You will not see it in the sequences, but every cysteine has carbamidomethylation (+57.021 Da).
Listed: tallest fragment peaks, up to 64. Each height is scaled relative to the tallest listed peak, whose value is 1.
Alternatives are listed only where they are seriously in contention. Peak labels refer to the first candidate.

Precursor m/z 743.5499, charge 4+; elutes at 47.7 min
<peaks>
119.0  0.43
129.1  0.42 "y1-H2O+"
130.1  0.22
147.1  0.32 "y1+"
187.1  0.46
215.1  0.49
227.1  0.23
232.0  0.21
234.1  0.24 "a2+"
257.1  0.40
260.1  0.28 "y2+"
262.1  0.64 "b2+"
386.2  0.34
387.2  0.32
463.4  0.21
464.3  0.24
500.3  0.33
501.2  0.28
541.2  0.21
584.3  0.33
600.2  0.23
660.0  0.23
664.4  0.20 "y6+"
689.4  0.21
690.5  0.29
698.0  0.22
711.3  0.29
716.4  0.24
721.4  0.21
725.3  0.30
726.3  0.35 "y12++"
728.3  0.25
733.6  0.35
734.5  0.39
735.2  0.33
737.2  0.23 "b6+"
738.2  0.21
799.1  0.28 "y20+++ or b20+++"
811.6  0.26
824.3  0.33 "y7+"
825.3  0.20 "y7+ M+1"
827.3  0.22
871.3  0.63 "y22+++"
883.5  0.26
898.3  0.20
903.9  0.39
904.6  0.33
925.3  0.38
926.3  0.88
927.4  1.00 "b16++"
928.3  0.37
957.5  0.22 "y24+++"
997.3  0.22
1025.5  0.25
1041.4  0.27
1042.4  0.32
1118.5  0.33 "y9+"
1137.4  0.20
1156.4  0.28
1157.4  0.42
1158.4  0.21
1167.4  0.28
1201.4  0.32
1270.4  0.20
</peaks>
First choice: TCVDTCGEGCKDHFGEFM[Oxidation]CSTSEIK (fairly confident, 90%)
Modified residues: oxidation on M18
Mass error: +3.6 ppm
Explained intensity: 28%
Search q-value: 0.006
Neutral mass: 2970.170 Da

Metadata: Sample source (organism): Exaiptasia diaphana. The sample: material: host tissue fraction (symbionts removed). Enzyme: trypsin. Instrument: Orbitrap Fusion Lumos, HCD. Fragment m/z values are accurate only to about 0.5.